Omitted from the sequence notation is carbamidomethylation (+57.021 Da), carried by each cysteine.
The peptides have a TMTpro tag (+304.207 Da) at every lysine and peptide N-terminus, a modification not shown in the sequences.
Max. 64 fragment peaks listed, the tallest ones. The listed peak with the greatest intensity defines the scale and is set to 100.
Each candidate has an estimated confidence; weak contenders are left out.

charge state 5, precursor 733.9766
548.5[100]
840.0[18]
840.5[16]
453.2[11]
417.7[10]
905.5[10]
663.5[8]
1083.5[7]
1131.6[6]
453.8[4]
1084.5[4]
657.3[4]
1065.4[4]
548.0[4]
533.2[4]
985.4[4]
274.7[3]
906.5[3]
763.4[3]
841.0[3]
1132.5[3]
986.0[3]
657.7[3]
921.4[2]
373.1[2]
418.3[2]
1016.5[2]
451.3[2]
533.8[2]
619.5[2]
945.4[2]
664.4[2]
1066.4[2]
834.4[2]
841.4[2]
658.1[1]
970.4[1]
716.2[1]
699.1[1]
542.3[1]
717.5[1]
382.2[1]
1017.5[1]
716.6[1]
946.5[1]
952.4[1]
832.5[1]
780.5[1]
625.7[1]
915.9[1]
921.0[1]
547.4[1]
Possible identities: {"EVTEAAPEPDDEWTLPGGTAWVYLADPK": "90%"}
Mods: only the fixed ones; Molecular formula: C155[13C]14H251N33[15N]4O53; Precursor error: +0.9 ppm; Bond coverage: 9 of 27; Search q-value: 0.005; Source protein: DUF676 domain-containing protein (KY5_3666, A0A291QB45); Protein positions: 33-60; Protein's organism: Streptomyces formicae
Interpreted peaks:
548.5[100] [y2]
840.0[18] [y13²⁺]
840.5[16] [none]
453.2[11] [b6²⁺]
417.7[10] [b5²⁺]
905.5[10] [b6]
663.5[8] [y3]
1083.5[7] [none]
1131.6[6] [b8]
453.8[4] [none]
1084.5[4] [none]
657.3[4] [none]
1065.4[4] [none]
548.0[4] [none]
533.2[4] [b2]
985.4[4] [none]
274.7[3] [y2²⁺]
906.5[3] [b6 13C]
763.4[3] [b4]
841.0[3] [none]
1132.5[3] [b8 13C]
986.0[3] [none]
657.7[3] [none]
921.4[2] [none]
373.1[2] [none]
418.3[2] [none]
1016.5[2] [none]
451.3[2] [y1]
533.8[2] [none]
619.5[2] [none]
945.4[2] [none]
664.4[2] [y3 13C]
1066.4[2] [none]
834.4[2] [none]
841.4[2] [none]
658.1[1] [none]
970.4[1] [none]
716.2[1] [none]
699.1[1] [none]
542.3[1] [none]
717.5[1] [none]
382.2[1] [none]
1017.5[1] [none]
716.6[1] [none]
946.5[1] [none]
952.4[1] [none]
832.5[1] [none]
780.5[1] [none]
625.7[1] [none]
915.9[1] [none]
921.0[1] [none]
547.4[1] [none]

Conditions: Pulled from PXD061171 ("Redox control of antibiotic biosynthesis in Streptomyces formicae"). Organism: Streptomyces formicae. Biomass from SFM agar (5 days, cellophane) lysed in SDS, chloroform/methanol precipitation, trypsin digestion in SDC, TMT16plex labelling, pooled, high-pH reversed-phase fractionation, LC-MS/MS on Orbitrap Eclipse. Sample details: material: whole-cell biomass; medium: SFM agar; time: 5 days growth. Peptides were produced with trypsin as the protease. Fragmentation was carried out by CID, with Orbitrap Eclipse as the instrument. Expect fragment mass errors of up to 0.5 m/z.